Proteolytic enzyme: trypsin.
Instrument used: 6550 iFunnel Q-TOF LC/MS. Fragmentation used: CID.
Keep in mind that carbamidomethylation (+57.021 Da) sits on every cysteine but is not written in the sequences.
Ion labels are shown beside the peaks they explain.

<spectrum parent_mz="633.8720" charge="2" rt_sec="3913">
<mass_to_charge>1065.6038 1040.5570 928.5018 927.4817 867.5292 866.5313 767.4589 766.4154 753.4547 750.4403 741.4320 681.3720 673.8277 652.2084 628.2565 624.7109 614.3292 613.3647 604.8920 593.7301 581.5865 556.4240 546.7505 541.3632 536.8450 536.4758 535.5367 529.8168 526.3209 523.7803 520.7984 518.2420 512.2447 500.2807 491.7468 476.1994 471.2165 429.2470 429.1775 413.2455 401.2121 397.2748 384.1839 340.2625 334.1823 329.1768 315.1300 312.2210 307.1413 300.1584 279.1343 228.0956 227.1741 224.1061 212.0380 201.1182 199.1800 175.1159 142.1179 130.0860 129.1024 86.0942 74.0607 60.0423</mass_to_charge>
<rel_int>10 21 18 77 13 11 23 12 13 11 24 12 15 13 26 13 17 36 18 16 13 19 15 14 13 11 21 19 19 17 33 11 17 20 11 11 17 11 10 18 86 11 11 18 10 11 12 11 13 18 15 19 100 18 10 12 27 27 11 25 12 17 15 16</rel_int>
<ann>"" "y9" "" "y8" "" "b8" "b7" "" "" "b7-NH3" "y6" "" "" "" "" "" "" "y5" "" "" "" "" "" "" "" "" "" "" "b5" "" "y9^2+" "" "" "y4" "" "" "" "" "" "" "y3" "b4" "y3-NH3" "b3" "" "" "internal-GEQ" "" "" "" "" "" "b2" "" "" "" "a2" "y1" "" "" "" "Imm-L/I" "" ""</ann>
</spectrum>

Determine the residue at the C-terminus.
That is arginine (R).

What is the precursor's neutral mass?
The expression (m/z − 1.00728) × 2 evaluates to 1265.729 Da.

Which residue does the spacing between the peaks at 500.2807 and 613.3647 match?
Between the peaks lies a gap of 113.0840, matching leucine or isoleucine (L/I), for which the residue mass is 113.0841.

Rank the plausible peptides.
- LLIGEQIVPER, probability 99%

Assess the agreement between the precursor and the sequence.
That is an error of -3.9 ppm, since the calculated m/z is 633.8744.

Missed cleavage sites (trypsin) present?
No site was missed.

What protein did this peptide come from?
Proteasome assembly chaperone 1 (L484_026535, W9RAT3, Morus notabilis), residues 127 to 137.

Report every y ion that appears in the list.
y1, y3, y4, y5, y6, y8 and y9.